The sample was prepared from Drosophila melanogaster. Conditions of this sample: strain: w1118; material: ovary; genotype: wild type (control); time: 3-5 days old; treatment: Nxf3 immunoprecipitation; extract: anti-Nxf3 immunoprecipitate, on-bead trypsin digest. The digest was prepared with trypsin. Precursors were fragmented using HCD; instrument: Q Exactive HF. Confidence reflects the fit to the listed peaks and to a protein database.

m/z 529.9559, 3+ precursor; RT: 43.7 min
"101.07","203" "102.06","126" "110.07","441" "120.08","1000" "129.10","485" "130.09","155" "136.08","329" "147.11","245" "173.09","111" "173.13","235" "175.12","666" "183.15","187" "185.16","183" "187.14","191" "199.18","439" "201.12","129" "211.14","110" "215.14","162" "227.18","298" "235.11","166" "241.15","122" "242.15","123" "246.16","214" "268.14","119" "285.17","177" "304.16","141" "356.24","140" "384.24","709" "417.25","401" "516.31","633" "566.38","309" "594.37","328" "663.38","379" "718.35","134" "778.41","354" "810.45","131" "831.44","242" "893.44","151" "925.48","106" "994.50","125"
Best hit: QRVPITDN(deam)FVIER
Estimated probability: 99%
Modifications: deamidation on N8
Molecular formula: C70H114N20O22
Monoisotopic mass: 1586.8417 Da
Intensity explained: 64%
Protein match: Large ribosomal subunit protein uL30 (RpL7, P32100)
Position in protein: 168-180
Observed mass: 1586.846 Da
Residues the ladder does not order: Q1-R2
Fragment ions:
"101.07","203"[a1] "102.06","126"[Imm-E] "110.07","441"[?] "120.08","1000"[Imm-F] "129.10","485"[?] "130.09","155"[?] "136.08","329"[?] "147.11","245"[?] "173.09","111"[?] "173.13","235"[?] "175.12","666"[y1] "183.15","187"[int. PI-CO] "185.16","183"[?] "187.14","191"[int. IT-CO] "199.18","439"[?] "201.12","129"[?] "211.14","110"[int. PI] "215.14","162"[int. IT] "227.18","298"[?] "235.11","166"[?] "241.15","122"[b4++] "242.15","123"[?] "246.16","214"[?] "268.14","119"[b2-NH3] "285.17","177"[b2] "304.16","141"[y2] "356.24","140"[a3] "384.24","709"[b3] "417.25","401"[y3] "516.31","633"[y4] "566.38","309"[a5] "594.37","328"[b5] "663.38","379"[y5] "718.35","134"[?] "778.41","354"[y6] "810.45","131"[b7] "831.44","242"[?] "893.44","151"[y7] "925.48","106"[b8] "994.50","125"[y8]